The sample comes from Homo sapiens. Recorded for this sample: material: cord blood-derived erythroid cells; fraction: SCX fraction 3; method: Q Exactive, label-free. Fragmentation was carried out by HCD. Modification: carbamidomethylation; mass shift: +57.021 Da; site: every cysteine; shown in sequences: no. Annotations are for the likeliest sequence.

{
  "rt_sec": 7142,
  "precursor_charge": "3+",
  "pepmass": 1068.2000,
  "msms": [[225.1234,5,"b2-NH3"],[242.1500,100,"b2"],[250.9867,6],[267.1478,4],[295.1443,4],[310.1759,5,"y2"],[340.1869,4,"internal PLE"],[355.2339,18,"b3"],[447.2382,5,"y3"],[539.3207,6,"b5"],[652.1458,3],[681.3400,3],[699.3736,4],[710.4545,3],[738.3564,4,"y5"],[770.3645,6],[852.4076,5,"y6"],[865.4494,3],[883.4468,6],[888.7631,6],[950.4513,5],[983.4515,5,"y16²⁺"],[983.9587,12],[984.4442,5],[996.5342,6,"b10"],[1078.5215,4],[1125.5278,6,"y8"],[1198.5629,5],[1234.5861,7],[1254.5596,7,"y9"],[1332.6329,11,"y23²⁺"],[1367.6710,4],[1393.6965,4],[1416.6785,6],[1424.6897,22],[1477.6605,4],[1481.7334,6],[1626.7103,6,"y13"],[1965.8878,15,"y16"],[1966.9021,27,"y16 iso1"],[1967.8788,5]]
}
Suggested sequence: LQLPSPTATSQLPLESDAVECLNYQHYK
Confidence in the match: 0.90
Mods: only the fixed ones; Elemental formula: C141H220N36O47S; Error: +4.0 ppm; Bonds covered: 12 of 27; Protein's organism: Homo sapiens; Measured neutral mass: 3201.578 Da; Residues the ladder does not order: L1-Q2, P4-S5, P6-S10, Q11-L12, P13-E15, S16-V19, C21-L22, Y24-Q25, Y27-K28